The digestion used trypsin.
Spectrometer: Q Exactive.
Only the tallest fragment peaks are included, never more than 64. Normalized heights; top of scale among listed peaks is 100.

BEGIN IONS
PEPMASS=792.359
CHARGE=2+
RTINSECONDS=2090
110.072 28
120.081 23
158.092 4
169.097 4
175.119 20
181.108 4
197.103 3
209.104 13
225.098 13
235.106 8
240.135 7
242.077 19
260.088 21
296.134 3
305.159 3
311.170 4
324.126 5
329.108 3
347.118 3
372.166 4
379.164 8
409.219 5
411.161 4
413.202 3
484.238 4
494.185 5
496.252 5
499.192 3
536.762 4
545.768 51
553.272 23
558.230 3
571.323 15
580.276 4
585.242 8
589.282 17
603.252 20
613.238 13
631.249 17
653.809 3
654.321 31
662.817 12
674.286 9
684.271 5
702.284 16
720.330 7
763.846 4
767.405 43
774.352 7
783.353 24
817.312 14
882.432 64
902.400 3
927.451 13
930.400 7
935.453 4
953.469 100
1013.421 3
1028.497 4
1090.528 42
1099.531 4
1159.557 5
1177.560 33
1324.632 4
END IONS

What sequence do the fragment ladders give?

Given a precursor m/z of 792.359 and a charge of 2+, the neutral mass equals 1582.703 Da.

y ions, from the C-terminus, starting at water plus a proton (19.018):
y1 175.119: +156.101 = R
y3 409.219: +234.100 = a mass that would fit A + Y, or F + S, or H + P
y4 496.252: +87.033 = S
y5 553.272: +57.020 = G
y6 654.321: +101.049 = T
y7 767.405: +113.084 = L/I
y8 882.432: +115.027 = D
y9 953.469: +71.037 = A
y10 1090.528: +137.059 = H
y11 1177.560: +87.032 = S
y12 1324.632: +147.072 = F
What is left from the last y ion to MH+: 259.08 = unidentified residues

Series: b; read from: N-terminus; start: a proton (1.007):
b? 260.088: +259.081 = a mass that would fit C(+57.02) + V, or M + Q
b? 494.185: +234.097 = a mass that would fit A + Y, or F + S, or H + P
b? 631.249: +137.064 = H
b? 702.284: +71.035 = A
b? 817.312: +115.028 = D
b? 930.400: +113.088 = L/I

Reading, N- to C-terminus: {259.081}FSHADLTGS{234.100}R (unresolved stretches are given as masses). Mass does not tell L from I, so L stands for either.

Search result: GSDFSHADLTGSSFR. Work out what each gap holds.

GSD accounts for the 259.081 gap (calc. 259.080).
SF accounts for the 234.100 gap (calc. 234.100).
The whole peptide comes to 1582.701 Da, against 1582.703 measured.

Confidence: confident
Labelled peaks: {"immonium H": 110.072, "immonium F": 120.081, "y1-NH3": 158.092, "y1": 175.119, "int(HA-CO)": 181.108, "int(SH-CO)": 197.103, "int(HA)": 209.104, "int(SH)": 225.098, "int(FS)": 235.106, "b3-H2O": 242.077, "b3": 260.088, "int(SHA)": 296.134, "y2-NH3": 305.159, "int(FSH)": 372.166, "int(GSSF)": 379.164, "y3": 409.219, "int(SHAD)": 411.161, "b5": 494.185, "y4": 496.252, "y10-H2O 2+": 536.762, "y10 2+": 545.768, "y5": 553.272, "y11-H2O 2+": 580.276, "y11 2+": 589.282, "a6": 603.252, "b6-H2O": 613.238, "b6": 631.249, "y12-H2O 2+": 653.809, "y6": 654.321, "y12 2+": 662.817, "a7": 674.286, "b7-H2O": 684.271, "b7": 702.284, "y13 2+": 720.330, "y14 2+": 763.846, "y7": 767.405, "precursor-H2O 2+": 783.353, "b8": 817.312, "y8": 882.432, "a9": 902.400, "b9": 930.400, "y9-H2O": 935.453, "y9": 953.469, "y10": 1090.528, "y11-H2O": 1159.557, "y11": 1177.560, "y12": 1324.632}